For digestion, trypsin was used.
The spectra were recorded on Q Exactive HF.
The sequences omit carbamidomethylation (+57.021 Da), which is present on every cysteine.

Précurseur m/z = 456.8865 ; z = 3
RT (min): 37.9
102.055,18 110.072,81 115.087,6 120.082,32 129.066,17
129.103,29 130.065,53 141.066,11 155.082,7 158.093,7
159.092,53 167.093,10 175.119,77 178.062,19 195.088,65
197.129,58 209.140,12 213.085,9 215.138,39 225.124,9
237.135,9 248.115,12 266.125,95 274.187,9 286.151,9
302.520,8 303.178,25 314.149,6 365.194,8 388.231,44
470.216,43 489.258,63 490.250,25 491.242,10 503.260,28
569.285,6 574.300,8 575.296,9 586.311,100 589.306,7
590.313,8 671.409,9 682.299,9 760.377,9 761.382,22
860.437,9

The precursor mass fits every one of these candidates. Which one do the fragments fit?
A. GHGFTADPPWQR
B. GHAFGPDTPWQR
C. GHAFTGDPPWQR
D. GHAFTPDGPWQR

Candidate B. Number of matched b and y ions: 5 for A, 8 for B, 6 for C and 6 for D.

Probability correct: 0.99
Ions assigned:
175.12 y1
303.18 y2
489.26 y3
586.31 y4
195.09 b2
266.13 b3
470.22 b5
682.30 b7
158.09 y1-NH3
286.15 y2-NH3
569.29 y4-NH3
248.12 b3-H2O
167.09 a2
155.08 int. GP
213.09 int. PD
110.07 imm. H
120.08 imm. F
159.09 imm. W